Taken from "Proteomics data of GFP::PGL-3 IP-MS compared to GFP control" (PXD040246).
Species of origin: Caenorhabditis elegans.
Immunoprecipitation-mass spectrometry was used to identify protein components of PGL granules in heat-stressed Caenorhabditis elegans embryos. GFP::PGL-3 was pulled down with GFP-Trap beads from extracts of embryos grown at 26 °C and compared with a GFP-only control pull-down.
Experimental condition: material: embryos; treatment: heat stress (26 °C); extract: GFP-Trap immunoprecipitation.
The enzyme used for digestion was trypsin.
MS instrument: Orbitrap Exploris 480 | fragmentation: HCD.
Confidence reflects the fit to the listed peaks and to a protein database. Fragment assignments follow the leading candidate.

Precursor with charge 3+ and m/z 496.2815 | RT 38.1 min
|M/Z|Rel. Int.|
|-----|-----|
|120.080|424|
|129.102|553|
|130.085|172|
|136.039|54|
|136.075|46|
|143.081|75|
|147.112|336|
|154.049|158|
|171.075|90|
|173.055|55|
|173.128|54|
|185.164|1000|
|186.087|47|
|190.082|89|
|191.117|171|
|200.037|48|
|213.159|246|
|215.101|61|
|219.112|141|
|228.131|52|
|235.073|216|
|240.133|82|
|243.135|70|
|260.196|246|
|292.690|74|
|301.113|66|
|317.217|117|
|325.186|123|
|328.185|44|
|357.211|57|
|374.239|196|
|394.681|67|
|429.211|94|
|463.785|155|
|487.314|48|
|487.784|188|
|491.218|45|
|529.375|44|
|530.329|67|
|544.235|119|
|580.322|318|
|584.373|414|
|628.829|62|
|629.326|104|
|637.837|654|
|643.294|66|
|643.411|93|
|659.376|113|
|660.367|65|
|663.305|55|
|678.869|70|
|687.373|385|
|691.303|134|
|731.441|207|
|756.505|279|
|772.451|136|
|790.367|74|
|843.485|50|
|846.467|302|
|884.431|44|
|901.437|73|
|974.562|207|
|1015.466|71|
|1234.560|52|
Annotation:
immonium F: 120.080
y1-H2O: 129.102
y1-NH3: 130.085
y1: 147.112
DG internal: 173.055
a2: 185.164
GQ internal: 186.087
b2: 213.159
VD internal: 215.101
IN internal: 228.131
y2: 260.196
y5^2: 292.690
DGQ internal: 301.113
PIN internal: 325.186
b3: 328.185
y3-NH3: 357.211
y3: 374.239
y8^2: 487.784
y10^2: 580.322
y5: 584.373
y11-H2O^2: 628.829
y11-NH3^2: 629.326
y11^2: 637.837
y12^2: 687.373
y6: 731.441
y7: 846.467
y8: 974.562
Candidates:
#1 IVDGQKDFPINLK (confidence 0.99)
PTMs: none | Elemental formula: C68H111N17O20 | Precursor mass error: +2.4 ppm | Backbone bonds with an ion: 10 of 12